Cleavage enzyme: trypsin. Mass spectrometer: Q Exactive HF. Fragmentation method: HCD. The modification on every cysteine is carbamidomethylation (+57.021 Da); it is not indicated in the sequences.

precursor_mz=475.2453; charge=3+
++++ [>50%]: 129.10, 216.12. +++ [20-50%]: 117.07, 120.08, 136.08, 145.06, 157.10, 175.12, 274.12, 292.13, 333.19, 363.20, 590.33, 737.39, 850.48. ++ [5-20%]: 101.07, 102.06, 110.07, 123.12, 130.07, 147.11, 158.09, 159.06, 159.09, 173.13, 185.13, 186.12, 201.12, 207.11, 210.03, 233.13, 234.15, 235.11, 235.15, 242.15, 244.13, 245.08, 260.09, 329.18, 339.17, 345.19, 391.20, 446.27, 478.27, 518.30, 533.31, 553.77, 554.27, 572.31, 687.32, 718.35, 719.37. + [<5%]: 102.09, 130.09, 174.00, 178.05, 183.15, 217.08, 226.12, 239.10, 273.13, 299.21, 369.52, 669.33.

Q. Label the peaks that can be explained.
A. 175.12 = y1+, 333.19 = y3+, 446.27 = y4+, 533.31 = y5+, 590.33 = y6+, 737.39 = y7+, 850.48 = y8+, 518.30 = y10++, 145.06 = b2+, 260.09 = b3+, 687.32 = b7+, 158.09 = y1-NH3+, 669.33 = b7-H2O+, 117.07 = a2+, 274.12 = FGS-H2O internal, 292.13 = FGS internal, 299.21 = GKL internal, 102.06 = imm(E), 120.08 = imm(F)

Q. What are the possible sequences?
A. SGDEGKLFGSIGTR (prob. 99%)

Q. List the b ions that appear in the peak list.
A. b2, b3 and b7.

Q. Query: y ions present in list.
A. y1, y3, y4, y5, y6, y7, y8 and y10.

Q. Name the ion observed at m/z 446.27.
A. The signal at m/z 446.27 is annotated y4+: the last 4 residues (IGTR), charge 1+.

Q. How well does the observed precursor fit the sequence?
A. Taking 475.2440 as the calculated m/z, the error equals +2.6 ppm.